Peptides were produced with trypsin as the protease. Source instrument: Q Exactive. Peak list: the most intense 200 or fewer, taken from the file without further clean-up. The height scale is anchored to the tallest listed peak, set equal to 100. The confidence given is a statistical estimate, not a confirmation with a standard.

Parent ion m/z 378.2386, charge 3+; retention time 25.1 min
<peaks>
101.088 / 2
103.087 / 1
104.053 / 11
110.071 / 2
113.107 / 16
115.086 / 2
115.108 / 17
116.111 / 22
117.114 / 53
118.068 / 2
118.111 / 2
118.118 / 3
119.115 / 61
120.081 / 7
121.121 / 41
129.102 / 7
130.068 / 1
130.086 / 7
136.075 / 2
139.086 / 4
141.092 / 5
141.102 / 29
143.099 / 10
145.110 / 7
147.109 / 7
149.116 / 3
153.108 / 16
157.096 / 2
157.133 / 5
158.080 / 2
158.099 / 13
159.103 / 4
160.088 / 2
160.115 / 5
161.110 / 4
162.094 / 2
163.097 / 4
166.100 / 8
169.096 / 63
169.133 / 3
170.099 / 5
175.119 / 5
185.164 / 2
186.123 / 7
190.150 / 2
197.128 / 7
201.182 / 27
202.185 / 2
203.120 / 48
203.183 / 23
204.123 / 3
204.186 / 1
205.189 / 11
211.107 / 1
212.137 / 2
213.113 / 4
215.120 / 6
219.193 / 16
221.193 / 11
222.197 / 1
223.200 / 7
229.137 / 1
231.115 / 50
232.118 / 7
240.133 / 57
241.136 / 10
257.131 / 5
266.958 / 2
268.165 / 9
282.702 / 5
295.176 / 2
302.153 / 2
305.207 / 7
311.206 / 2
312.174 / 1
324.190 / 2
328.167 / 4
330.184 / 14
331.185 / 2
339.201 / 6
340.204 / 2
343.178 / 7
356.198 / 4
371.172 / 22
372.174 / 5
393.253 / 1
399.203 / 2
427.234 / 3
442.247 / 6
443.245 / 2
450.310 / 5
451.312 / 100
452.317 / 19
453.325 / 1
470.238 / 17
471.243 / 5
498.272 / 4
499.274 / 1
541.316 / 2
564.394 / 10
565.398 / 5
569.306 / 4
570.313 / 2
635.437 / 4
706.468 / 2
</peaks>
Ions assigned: 104.053 imm(M), 113.107 reporter ion, 115.108 reporter ion, 116.111 reporter ion, 117.114 reporter ion, 118.111 reporter ion, 118.118 reporter ion, 119.115 reporter ion, 121.121 reporter ion, 203.120 a2, 204.123 a2 iso1, 231.115 b2, 232.118 b2 iso1, 240.133 internal PAA, 241.136 internal PAA iso1, 268.165 internal VPA, 282.702 y2^2, 312.174 b3-H2O, 330.184 b3, 331.185 b3 iso1, 339.201 internal VPAA, 340.204 internal VPAA iso1, 427.234 b4, 451.312 y1, 452.317 y1 iso1, 498.272 b5, 499.274 b5 iso1, 541.316 a6, 564.394 y2, 565.398 y2 iso1, 569.306 b6, 570.313 b6 iso1, 635.437 y3, 706.468 y4
Leading candidate: MVVPAALK(itraq8)
Posterior probability: 0.98
Mods: an iTRAQ 8-plex tag on K8
Calculated mass: 1131.6993 Da
Mass error: -4.7 ppm
Matched intensity: 55%
Bonds covered: 6 of 7
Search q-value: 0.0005
Observed mass: 1131.694 Da
Order taken from the database: M1-V2